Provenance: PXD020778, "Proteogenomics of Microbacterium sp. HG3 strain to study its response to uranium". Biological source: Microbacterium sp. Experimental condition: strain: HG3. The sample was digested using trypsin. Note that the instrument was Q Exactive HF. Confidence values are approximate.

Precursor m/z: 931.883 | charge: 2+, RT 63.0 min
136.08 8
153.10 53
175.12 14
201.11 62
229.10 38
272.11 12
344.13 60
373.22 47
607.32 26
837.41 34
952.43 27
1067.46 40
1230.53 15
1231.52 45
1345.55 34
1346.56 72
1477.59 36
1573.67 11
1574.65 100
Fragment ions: 344.13 internal PMD, 373.22 y3, 1067.46 y9, 837.41 y7, 1345.55 y11, 952.43 y8, 607.32 y5, 1230.53 y10, 175.12 y1, 272.11 b3-H2O, 136.08 imm Y
Top candidate: ASMPMDYDDTESFPTR
Estimated probability: 99%
Alternatives: none
Elemental formula: C78H115N19O30S2; Matched intensity: 43%; Observed mass: 1861.751 Da